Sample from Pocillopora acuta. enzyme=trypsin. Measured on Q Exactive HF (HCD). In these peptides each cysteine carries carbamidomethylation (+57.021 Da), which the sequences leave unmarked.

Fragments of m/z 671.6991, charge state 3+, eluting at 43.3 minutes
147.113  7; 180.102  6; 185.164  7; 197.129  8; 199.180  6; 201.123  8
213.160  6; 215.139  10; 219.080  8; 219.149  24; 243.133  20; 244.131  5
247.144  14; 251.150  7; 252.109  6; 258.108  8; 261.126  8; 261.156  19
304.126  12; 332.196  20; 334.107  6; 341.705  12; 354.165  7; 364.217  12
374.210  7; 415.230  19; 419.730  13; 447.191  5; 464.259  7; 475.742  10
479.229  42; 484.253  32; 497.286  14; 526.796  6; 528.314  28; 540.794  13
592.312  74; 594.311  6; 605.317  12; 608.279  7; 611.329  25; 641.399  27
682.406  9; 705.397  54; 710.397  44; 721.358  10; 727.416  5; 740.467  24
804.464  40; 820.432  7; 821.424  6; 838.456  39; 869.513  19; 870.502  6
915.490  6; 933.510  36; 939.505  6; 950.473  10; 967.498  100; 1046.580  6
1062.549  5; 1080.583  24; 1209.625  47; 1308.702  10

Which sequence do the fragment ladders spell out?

The 3+ precursor at m/z 671.6991 corresponds to a neutral mass of 2012.075 Da.

In the y series, reading runs from the C-terminus and begins at water plus a proton (19.018):
y1 147.113: +128.095 = K
y2 261.156: +114.043 = N
y3 332.196: +71.040 = A
y4 479.229: +147.033 = M(+15.99)
y5 592.312: +113.083 = L/I
y6 705.397: +113.085 = L/I
y7 804.464: +99.067 = V
y8 933.510: +129.046 = E
What remains between the final y ion and the whole peptide (MH+)? 1079.57 = an unresolved gap

b series, read from the N-terminus, beginning at a proton (1.007):
b2 247.144: +246.137 = a gap that may be F + V (this step gives no order)
b4 497.286: +250.142 = a gap that may be H + L/I (this step gives no order)
b5 611.329: +114.043 = N
b6 710.397: +99.068 = V
b7 838.456: +128.059 = Q
b8 967.498: +129.042 = E
b9 1080.583: +113.085 = L/I
b10 1209.625: +129.042 = E
b11 1308.702: +99.077 = V

So far the sequence reads <246.137><250.142>NVQELEVLLM[+15.9949]ANK, with masses in place of the unread parts. L stands for leucine or isoleucine, which have the same mass.

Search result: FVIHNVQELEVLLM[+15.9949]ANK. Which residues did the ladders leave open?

FV accounts for the 246.137 gap (calc. 246.137).
IH accounts for the 250.142 gap (calc. 250.143).
Whole peptide: calculated 2012.076 Da, measured 2012.075.

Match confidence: 99%
Peak annotations: y1 (147.113); internal VI-CO (185.164); internal VI (213.160); internal EL-CO (215.139); internal M[+15.9949]A (219.080); a2 (219.149); internal EL (243.133); y2-NH3 (244.131); b2 (247.144); internal IH (251.150); internal HN (252.109); internal QE (258.108); internal LM[+15.9949] (261.126); y2 (261.156); y3 (332.196); internal LLM[+15.9949] (374.210); y4-CH4SO (415.230); b7^2 (419.730); internal VIHN (464.259); b8-NH3^2 (475.742); y4 (479.229); b8^2 (484.253); b4 (497.286); y5-CH4SO (528.314); b9^2 (540.794); y5 (592.312); b10^2 (605.317); b5 (611.329); y6-CH4SO (641.399); a6 (682.406); y6 (705.397); b6 (710.397); y7-CH4SO (740.467); y7 (804.464); b7-NH3 (821.424); b7 (838.456); y8-CH4SO (869.513); y8-H2O (915.490); y8 (933.510); a8 (939.505); b8-NH3 (950.473); b8 (967.498); b9 (1080.583); b10 (1209.625); b11 (1308.702)